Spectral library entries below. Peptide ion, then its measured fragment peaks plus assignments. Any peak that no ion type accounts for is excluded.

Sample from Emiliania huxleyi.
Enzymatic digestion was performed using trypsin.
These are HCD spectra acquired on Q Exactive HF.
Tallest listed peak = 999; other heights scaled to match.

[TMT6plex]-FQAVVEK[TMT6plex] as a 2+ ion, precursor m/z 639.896
* 903.515=19 "b(6)"
* 774.472=19 "b(5)"
* 703.456=20 "y(4)"
* 675.403=70 "b(4)"
* 647.408=24 "a(4)"
* 604.388=56 "y(3)"
* 576.335=106 "b(3)"
* 548.340=31 "a(3)"
* 505.319=63 "y(2)"
* 505.298=114 "b(2)"
* 487.308=20 "y(2)-H2O"
* 477.303=25 "a(2)"
* 377.239=157 "b(1)"
* 376.276=264 "y(1)"
* 349.244=109 "a(1)"
* 230.170=999 "tag ion"
* 120.081=56 "F immonium"
Conf.: firm

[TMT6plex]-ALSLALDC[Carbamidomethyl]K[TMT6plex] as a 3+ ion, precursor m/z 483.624
* 685.445=230 "b(5)"
* 657.450=30 "a(5)"
* 651.334=186 "y(3)"
* 633.324=49 "y(3)-H2O"
* 614.408=432 "b(4)"
* 596.397=154 "b(4)-H2O"
* 586.413=100 "a(4)"
* 536.307=415 "y(2)"
* 501.324=510 "b(3)"
* 473.329=71 "a(3)"
* 414.292=291 "b(2)"
* 386.297=64 "a(2)"
* 376.276=725 "y(1)"
* 301.208=223 "b(1)"
* 273.212=101 "a(1)"
* 268.657=64 "y(2) 2+"
* 260.144=39 "y(2)-NH3 2+"
* 230.170=999 "tag ion"
* 229.118=59 "int(LD)"
* 201.124=52 "int(LS)"
* 185.129=48 "int(LA)"
* 183.113=60 "int(LS-H2O)"
* 173.129=31 "int(LS-CO)"
* 157.134=113 "int(LA-CO)"
* 133.043=56 "C(cam) immonium"
Conf.: firm

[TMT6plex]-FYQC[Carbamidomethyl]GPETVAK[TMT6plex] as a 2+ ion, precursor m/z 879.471
* 1111.507=18 "b(7)"
* 1090.576=18 "y(8)"
* 1083.514=16 "a(7)"
* 930.546=53 "y(7)"
* 885.414=34 "b(5)"
* 873.525=35 "y(6)"
* 828.391=30 "b(4)"
* 800.397=38 "a(4)"
* 668.361=96 "b(3)"
* 647.429=63 "y(4)"
* 640.366=42 "a(3)"
* 546.382=45 "y(3)"
* 540.303=134 "b(2)"
* 512.307=77 "a(2)"
* 447.313=203 "y(2)"
* 429.303=21 "y(2)-H2O"
* 377.239=268 "b(1)"
* 376.276=252 "y(1)"
* 359.250=13 "y(1)-NH3"
* 349.244=178 "a(1)"
* 328.151=13 "int(PET)"
* 310.140=31 "int(PET-H2O)"
* 292.129=34 "int(YQ)"
* 284.124=24 "int(GPE)"
* 230.170=999 "tag ion"
* 227.103=43 "int(PE)"
* 199.108=18 "int(PE-CO)"
* 155.082=16 "int(GP)"
* 136.076=39 "Y immonium"
* 120.081=14 "F immonium"
Conf.: firm